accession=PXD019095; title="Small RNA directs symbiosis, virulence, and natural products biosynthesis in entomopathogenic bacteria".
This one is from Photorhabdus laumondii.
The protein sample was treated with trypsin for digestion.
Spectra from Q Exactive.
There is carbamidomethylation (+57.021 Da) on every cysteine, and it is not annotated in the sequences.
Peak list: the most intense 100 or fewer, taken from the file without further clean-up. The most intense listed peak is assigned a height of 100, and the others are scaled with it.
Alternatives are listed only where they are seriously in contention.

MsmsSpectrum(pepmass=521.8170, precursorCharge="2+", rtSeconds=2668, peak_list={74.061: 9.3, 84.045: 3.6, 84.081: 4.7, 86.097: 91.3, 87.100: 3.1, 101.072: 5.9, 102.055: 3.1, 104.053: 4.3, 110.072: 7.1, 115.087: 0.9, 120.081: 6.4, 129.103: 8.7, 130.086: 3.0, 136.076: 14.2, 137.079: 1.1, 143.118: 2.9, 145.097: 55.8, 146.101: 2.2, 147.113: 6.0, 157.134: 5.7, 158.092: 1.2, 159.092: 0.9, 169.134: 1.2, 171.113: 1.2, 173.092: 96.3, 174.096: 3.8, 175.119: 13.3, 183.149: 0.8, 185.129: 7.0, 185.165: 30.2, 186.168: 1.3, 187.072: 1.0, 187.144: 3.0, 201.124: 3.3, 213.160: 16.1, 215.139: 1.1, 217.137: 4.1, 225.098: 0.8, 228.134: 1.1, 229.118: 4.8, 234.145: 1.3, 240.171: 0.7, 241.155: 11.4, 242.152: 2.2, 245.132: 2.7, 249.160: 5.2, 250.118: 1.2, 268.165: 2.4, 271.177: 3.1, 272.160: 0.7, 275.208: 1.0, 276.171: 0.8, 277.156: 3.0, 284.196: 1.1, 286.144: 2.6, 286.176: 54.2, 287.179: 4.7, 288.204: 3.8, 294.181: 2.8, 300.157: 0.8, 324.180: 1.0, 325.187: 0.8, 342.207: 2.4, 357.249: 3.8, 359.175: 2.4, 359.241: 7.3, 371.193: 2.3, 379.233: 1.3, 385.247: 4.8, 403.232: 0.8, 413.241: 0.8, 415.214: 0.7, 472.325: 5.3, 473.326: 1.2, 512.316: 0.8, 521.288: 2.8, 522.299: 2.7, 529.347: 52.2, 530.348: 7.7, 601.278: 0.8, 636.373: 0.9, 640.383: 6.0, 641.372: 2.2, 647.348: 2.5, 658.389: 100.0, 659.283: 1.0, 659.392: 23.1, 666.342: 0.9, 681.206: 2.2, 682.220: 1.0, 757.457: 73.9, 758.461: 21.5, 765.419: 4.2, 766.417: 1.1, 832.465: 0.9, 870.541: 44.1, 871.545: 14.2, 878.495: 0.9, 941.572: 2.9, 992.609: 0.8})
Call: TALVEGLALR - 0.99
Modifications: none | Formula: C46H83N13O14 | Error: +1.2 ppm | Source protein: Type VI secretion system ATPase TssH (tssH, A0A6L9JWV4) | Protein positions: 250-259 | Protein's organism: Photorhabdus laumondii
Fragment assignments:
658.39 y6
173.09 b2
86.10 Imm-L/I
757.46 y7
145.10 a2
286.18 b3
529.35 y5
870.54 y8
185.17 internal LV-28
659.39 y6 iso1
758.46 y7 iso1
213.16 internal LV
871.55 y8 iso1
175.12 y1
74.06 a1
530.35 y5 iso1
359.24 y3
185.13 internal AL
640.38 y6-18
157.13 internal AL-28
472.33 y4
385.25 b4
229.12 internal VE
287.18 b3 iso1
288.20 y2
174.10 b2 iso1
357.25 a4
84.05 Imm-E-18
201.12 internal VE-28
271.18 y2-17
87.10 Imm-L/I iso1
102.06 Imm-E
941.57 y9
143.12 internal GL-28
286.14 internal VEG
342.21 internal LVE
268.17 b3-18
371.19 internal EGLA
146.10 a2 iso1
242.15 internal GLA
186.17 internal LV-28 iso1
379.23 y7^2
158.09 y1-17
473.33 y4 iso1
171.11 internal GL
284.20 internal ALV
187.07 internal EG
413.24 internal ALVE
300.16 internal EGL
512.32 y5-17